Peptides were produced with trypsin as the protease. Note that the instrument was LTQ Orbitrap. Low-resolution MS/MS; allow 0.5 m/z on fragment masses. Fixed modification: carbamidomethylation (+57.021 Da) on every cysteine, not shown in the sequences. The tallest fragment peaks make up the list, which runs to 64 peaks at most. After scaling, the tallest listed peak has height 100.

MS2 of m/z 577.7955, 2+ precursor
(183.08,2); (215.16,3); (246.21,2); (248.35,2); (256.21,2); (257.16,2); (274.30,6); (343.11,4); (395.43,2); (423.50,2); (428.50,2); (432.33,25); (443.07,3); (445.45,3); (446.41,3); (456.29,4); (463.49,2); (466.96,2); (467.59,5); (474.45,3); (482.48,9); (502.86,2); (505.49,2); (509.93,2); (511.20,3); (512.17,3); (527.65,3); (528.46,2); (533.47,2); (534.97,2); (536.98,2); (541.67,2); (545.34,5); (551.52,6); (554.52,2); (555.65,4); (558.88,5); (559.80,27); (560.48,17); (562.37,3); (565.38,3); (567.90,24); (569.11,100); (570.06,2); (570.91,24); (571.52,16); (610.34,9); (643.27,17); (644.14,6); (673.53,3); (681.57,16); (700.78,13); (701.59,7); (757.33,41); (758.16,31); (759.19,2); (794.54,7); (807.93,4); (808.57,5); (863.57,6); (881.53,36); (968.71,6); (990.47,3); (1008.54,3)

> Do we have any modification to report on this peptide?
No, nothing to report.

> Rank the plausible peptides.
WSSLAQSFTK (confident, 99%)

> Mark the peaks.
y2+ at 248.35, y3+ at 395.43, y4+ at 482.48, y5+ at 610.34, y6+ at 681.57, y7+ at 794.54, y8+ at 881.53, y9+ at 968.71, b2+ at 274.30, b4+ at 474.45, b5+ at 545.34, b6+ at 673.53, b9+ at 1008.54, y8-H2O+ at 863.57, y8-H2O++ at 432.33, b2-H2O+ at 256.21, b4-H2O+ at 456.29, b9-H2O+ at 990.47, a2+ at 246.21, parent-H2O++ at 569.11

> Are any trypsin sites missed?
No missed sites.